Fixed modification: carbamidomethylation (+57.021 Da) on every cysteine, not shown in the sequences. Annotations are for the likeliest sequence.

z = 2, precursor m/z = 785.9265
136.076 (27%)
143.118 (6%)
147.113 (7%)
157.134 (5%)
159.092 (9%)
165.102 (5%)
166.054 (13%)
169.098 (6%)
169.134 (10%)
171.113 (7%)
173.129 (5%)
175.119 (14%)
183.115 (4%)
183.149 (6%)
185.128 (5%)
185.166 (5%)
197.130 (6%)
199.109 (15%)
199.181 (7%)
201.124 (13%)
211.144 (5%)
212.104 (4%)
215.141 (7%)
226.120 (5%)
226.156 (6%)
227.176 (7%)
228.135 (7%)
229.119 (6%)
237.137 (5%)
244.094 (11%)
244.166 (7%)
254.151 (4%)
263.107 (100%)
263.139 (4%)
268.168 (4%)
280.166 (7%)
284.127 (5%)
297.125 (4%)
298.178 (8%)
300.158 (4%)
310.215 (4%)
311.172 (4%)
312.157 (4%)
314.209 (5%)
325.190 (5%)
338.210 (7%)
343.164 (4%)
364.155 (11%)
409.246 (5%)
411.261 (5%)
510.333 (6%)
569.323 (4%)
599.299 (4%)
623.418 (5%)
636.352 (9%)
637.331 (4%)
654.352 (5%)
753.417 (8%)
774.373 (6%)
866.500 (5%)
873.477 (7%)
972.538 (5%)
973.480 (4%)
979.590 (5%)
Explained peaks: {"y2": 263.107, "y2-CH4SO": 199.109, "y1": 166.054, "b2": 244.094, "y3": 364.155, "internal-PVT": 298.178, "b7": 753.417, "internal-PVT-H2O": 280.166, "internal-PVTLV": 510.333, "internal-QPV": 325.190, "internal-VTL": 314.209, "b9": 979.590, "b8": 866.500, "internal-PVTLVL": 623.418, "b6": 654.352, "internal-PVTL": 411.261, "y3-CH4SO": 300.158}
Proposed sequence: DQPVTLVLLDITPM[Oxidation]
Confidence in the match: highly likely
Theoretical neutral mass: 1569.8324 Da
Precursor error: +3.8 ppm
Bonds covered: 8 of 13
Order not shown by the fragments: D1-Q2, P3-L6, D10-I11

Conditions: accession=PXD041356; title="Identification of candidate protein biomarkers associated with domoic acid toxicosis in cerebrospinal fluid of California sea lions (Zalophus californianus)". The sample under study is from Zalophus californianus. Sample details: material: cerebrospinal fluid; setting: stranded animals in rehabilitation, collected post-mortem. For digestion, trypsin was used. Spectra from Orbitrap Fusion Lumos.